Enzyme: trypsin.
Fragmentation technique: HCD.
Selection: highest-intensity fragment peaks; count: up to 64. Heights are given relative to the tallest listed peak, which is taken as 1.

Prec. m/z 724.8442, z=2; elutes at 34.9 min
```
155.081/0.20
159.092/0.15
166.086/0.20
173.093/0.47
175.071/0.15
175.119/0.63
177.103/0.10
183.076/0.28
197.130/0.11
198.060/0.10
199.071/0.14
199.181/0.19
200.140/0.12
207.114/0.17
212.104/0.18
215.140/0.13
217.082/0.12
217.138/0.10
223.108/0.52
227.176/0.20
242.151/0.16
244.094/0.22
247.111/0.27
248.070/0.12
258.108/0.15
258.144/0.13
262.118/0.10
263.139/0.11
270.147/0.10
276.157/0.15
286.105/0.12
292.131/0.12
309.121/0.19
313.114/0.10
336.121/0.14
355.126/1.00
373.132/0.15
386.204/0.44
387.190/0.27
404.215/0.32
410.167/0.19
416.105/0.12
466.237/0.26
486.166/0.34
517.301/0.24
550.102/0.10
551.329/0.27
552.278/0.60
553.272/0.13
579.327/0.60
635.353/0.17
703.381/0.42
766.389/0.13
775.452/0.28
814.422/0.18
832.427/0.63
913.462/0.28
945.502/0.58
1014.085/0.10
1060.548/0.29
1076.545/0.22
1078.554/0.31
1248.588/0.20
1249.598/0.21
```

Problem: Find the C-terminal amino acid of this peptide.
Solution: Lysine (K).

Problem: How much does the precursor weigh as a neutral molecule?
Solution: 1447.674 Da. Working: subtract the proton mass 1.00728 from the m/z, then multiply by 2.

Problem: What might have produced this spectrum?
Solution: EAGDMLEWIQEK (confident)

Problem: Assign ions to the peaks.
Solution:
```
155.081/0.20 [?]
159.092/0.15 [immonium W]
166.086/0.20 [?]
173.093/0.47 [a2]
175.071/0.15 [?]
175.119/0.63 [?]
177.103/0.10 [?]
183.076/0.28 [b2-H2O]
197.130/0.11 [?]
198.060/0.10 [?]
199.071/0.14 [?]
199.181/0.19 [?]
200.140/0.12 [?]
207.114/0.17 [?]
212.104/0.18 [?]
215.140/0.13 [?]
217.082/0.12 [?]
217.138/0.10 [?]
223.108/0.52 [?]
227.176/0.20 [?]
242.151/0.16 [int. IQ]
244.094/0.22 [int. AGD]
247.111/0.27 [?]
248.070/0.12 [?]
258.108/0.15 [b3]
258.144/0.13 [y2-H2O]
262.118/0.10 [?]
263.139/0.11 [?]
270.147/0.10 [?]
276.157/0.15 [y2]
286.105/0.12 [?]
292.131/0.12 [?]
309.121/0.19 [?]
313.114/0.10 [?]
336.121/0.14 [?]
355.126/1.00 [b4-H2O]
373.132/0.15 [b4]
386.204/0.44 [y3-H2O]
387.190/0.27 [y3-NH3]
404.215/0.32 [y3]
410.167/0.19 [?]
416.105/0.12 [?]
466.237/0.26 [?]
486.166/0.34 [b5-H2O]
517.301/0.24 [y4]
550.102/0.10 [?]
551.329/0.27 [?]
552.278/0.60 [?]
553.272/0.13 [?]
579.327/0.60 [?]
635.353/0.17 [?]
703.381/0.42 [y5]
766.389/0.13 [?]
775.452/0.28 [?]
814.422/0.18 [y6-H2O]
832.427/0.63 [y6]
913.462/0.28 [?]
945.502/0.58 [y7]
1014.085/0.10 [?]
1060.548/0.29 [?]
1076.545/0.22 [y8]
1078.554/0.31 [?]
1248.588/0.20 [y10]
1249.598/0.21 [y10 13C]
```

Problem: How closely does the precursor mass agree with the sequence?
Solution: m/z (calc) = 724.8399; error = +5.9 ppm.

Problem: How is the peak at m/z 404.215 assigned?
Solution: That's y3 at m/z 404.215, in other words the last 3 residues (QEK), charge 1+.